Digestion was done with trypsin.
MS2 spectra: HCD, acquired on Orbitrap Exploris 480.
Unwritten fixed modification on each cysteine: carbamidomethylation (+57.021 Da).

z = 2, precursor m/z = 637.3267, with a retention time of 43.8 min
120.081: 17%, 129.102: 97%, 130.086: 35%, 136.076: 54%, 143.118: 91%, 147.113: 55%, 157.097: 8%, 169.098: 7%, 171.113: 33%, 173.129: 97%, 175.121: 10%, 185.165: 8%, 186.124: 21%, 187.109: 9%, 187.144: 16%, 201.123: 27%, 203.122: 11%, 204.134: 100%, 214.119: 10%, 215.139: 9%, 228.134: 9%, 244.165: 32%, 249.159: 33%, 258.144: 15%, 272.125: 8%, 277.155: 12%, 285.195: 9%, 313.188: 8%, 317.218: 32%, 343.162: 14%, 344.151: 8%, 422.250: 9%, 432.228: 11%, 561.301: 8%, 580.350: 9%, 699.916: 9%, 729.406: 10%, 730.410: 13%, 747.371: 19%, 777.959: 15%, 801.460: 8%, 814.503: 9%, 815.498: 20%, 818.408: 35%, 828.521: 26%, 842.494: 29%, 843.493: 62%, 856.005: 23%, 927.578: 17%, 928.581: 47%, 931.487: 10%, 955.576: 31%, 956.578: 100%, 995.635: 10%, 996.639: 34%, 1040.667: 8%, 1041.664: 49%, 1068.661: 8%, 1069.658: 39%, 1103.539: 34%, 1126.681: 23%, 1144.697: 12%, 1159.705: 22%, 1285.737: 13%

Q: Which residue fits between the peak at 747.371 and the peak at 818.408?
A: The distance between the peaks is 71.037, which fits the residue mass of alanine (A), 71.037.

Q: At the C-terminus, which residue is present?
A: Residue: lysine (K).

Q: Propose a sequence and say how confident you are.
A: {"AVGDIASVEGMPK": 0.99}

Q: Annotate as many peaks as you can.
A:
129.102 y1-H2O
130.086 y1-NH3
143.118 a2
147.113 y1
171.113 b2
228.134 b3
244.165 y2
258.144 internal-ASV
272.125 internal-VGD
343.162 b4
432.228 y4
747.371 y7
818.408 y8
931.487 y9
1103.539 y11